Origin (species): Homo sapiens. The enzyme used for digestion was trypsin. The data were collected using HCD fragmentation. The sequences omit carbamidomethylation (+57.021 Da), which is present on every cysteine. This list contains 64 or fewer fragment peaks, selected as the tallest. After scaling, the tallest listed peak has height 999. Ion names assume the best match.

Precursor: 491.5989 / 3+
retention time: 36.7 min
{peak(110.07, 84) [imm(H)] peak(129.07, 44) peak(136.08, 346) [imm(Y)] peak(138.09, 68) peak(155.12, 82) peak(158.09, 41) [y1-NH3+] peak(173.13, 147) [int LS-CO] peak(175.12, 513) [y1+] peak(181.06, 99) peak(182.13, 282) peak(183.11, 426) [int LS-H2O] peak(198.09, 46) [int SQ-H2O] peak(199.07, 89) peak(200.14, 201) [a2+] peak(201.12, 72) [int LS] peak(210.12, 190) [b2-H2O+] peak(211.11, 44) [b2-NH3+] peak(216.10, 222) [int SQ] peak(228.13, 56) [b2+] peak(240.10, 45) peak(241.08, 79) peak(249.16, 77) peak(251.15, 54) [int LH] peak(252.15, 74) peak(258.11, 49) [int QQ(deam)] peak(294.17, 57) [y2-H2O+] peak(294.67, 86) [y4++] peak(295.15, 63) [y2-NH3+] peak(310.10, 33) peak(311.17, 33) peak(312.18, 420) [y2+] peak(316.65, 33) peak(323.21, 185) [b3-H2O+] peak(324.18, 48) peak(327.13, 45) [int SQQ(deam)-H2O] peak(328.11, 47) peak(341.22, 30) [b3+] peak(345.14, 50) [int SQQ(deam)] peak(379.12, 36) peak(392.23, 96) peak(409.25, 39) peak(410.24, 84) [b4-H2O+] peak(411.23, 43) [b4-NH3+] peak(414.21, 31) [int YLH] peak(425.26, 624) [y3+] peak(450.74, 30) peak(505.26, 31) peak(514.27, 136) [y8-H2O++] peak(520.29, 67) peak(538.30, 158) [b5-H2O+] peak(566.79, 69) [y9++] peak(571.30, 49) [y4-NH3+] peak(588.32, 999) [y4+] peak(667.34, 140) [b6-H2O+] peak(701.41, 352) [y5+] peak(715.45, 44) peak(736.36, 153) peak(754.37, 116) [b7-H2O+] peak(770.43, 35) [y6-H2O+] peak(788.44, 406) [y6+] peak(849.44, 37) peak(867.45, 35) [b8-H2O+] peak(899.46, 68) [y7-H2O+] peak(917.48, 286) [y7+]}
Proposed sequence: QVLSQQ(deam)SLYLHR (confidence 0.98)
Modifications: deamidation on Q6; Error: -2.3 ppm; Explained intensity: 81%; Backbone bonds with an ion: 9 of 11